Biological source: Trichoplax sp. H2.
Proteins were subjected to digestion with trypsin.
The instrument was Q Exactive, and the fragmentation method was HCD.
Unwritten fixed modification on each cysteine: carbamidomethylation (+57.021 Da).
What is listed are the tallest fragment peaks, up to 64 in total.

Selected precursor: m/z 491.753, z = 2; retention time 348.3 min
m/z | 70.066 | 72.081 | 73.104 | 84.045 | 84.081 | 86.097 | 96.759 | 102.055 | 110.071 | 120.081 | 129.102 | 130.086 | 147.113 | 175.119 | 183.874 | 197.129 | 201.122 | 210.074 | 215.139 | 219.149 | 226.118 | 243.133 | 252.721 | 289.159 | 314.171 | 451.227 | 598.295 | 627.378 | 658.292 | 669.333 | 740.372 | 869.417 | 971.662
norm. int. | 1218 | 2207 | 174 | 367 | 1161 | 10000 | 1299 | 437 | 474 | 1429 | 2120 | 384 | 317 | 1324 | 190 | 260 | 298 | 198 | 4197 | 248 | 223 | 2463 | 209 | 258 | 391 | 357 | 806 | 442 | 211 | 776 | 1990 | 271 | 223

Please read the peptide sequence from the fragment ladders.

The precursor sits at m/z 491.753 with charge 2+, so the neutral mass is 981.491 Da.

Take water plus a proton (19.018) as the start and read the y series from the C-terminus:
y1 175.119: +156.101 = R
y3 451.227: +276.108 = perhaps E + F (order unknown)
y4 598.295: +147.068 = F
y5 669.333: +71.038 = A
y6 740.372: +71.039 = A
y7 869.417: +129.045 = E
MH+ - last y ion: 113.08 = L/I

b series read N-terminus first; origin at a proton (1.007):
b2 243.133: +242.126 = perhaps E + L/I, or K + N (order unknown)
b3 314.171: +71.038 = A

From these steps alone: LEAAF{276.108}R. Mass does not tell L from I, so L stands for either.

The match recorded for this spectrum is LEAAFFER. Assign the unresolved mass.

FE weighs 276.111, for the gap of 276.108.
Total: 981.492 Da calculated, 981.491 Da from the precursor.

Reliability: 0.99
Peak assignments:
Imm-L/I	86.097
a(2)	215.139
b(2)	243.133
y(6)	740.372
Imm-F	120.081
y(1)	175.119
y(4)	598.295
y(5)	669.333
Imm-E	102.055
b(3)	314.171
Imm-E-H2O	84.045
y(3)	451.227
y(7)	869.417